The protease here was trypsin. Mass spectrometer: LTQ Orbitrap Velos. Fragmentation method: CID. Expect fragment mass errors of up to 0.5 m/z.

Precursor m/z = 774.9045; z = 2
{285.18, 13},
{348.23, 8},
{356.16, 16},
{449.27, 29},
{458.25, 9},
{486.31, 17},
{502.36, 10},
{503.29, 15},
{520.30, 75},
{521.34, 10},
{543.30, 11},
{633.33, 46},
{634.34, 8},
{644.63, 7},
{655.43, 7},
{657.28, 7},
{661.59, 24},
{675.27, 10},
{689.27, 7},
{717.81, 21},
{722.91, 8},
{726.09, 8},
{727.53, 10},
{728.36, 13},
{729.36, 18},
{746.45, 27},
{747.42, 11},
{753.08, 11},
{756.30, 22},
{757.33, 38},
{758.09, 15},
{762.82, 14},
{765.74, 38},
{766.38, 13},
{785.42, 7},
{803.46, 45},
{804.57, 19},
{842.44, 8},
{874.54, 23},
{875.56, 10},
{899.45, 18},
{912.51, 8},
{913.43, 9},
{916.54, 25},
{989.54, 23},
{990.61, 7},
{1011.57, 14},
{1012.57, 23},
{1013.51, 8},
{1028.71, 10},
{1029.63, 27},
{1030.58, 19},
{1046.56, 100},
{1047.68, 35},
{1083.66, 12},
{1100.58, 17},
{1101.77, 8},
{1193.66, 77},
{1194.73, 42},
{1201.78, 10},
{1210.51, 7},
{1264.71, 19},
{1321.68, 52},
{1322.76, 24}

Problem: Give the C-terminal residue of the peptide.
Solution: Lysine (K).

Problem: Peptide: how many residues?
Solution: Residue count: 16.

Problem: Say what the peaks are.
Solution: 348.23 (y3 +NSK), 449.27 (y4 +T), 520.30 (y5 +A), 633.33 (y6 +I), 746.45 (y7 +L), 803.46 (y8 +G), 874.54 (y9 +A), 989.54 (y10 +D), 1046.56 (y11 +G), 1193.66 (y12 +F), 1264.71 (y13 +A), 1321.68 (y14 +G), 661.59 (y14++), 285.18 (b3 +NLG), 356.16 (b4 +A), 503.29 (b5 +F), 675.27 (b7 +GD), 916.54 (b10 +AGL), 1029.63 (b11 +I), 1100.58 (b12 +A), 1201.78 (b13 +T), 502.36 (y5-H2O), 486.31 (b5-NH3), 543.30 (b6-NH3), 657.28 (b7-H2O), 728.36 (b8-H2O), 729.36 (b8-NH3), 899.45 (b10-NH3), 1011.57 (b11-H2O), 1012.57 (b11-NH3), 1083.66 (b12-NH3), 765.74 (precursor-H2O++), 521.34 (y5 iso1), 634.34 (y6 iso1), 747.42 (y7 iso1), 804.57 (y8 iso1), 875.56 (y9 iso1), 990.61 (y10 iso1), 1013.51 (b11-NH3 iso1), 1030.58 (b11 iso1), 1047.68 (y11 iso1), 1101.77 (b12 iso1), 1194.73 (y12 iso1), 1322.76 (y14 iso1)

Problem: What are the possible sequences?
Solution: NLGAFGDAGLIATNSK [99%]

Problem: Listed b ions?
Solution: b3, b4, b5, b7, b10, b11, b12 and b13.

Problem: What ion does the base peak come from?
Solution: At m/z 1046.56 the ion is y11, which denotes the last 11 residues (GDAGLIATNSK), charge 1+.

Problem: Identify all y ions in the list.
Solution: y3, y4, y5, y6, y7, y8, y9, y10, y11, y12, y13 and y14.